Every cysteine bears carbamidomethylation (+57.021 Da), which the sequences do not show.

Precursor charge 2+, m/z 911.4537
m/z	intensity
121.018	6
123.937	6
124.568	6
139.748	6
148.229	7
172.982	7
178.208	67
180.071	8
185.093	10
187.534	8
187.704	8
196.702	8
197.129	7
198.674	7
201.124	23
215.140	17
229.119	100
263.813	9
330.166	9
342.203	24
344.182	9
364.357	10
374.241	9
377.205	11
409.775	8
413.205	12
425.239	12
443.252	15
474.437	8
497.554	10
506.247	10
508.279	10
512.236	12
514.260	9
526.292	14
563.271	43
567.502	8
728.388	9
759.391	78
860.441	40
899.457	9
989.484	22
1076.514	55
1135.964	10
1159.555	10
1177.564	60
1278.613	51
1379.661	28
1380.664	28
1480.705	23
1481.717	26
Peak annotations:
ion	m/z
b2	229.119
y7	759.391
y11	1177.564
y10	1076.514
y12	1278.613
y5	563.271
y8	860.441
y13+i	1380.664
y13	1379.661
y14+i	1481.717
b3	342.203
y14	1480.705
a2	201.124
y9	989.484
int IT	215.140
b4	443.252
b5-H2O	526.292
int PVGEE	512.236
b4-H2O	425.239
y3	377.205
y11-H2O	1159.555
y4	506.247
b7-H2O	728.388
int EIT	344.182
int PV	197.129
Putative peptide: VEITTTTSETPVGEETK, 99%
Modifications: none | Chemical formula: C76H128N18O33 | Calculated monoisotopic mass: 1820.8891 Da | Precursor error: +2.0 ppm | Bond coverage: 12 of 16 | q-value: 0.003 | Protein: Histone-lysine N-methyltransferase SETD5 (SETD5, Q9C0A6) | Neutral mass: 1820.893 Da | Termini: one end was not made by the enzyme | Residues whose order the peaks leave open: V1-E2, P11-V12, E15-K17

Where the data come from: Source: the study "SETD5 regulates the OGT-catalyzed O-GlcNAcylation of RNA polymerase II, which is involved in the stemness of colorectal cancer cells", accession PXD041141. Source organism: Homo sapiens. Sample details: material: cells; genotype: overexpression of Flag-tagged SETD5 and OGT; treatment: Thiamet-G (OGA inhibitor); extract: anti-FLAG immunoprecipitation, SETD5 gel band in-gel tryptic digest. The digest was prepared with trypsin. Recorded with HCD fragmentation (instrument: Orbitrap Fusion Lumos).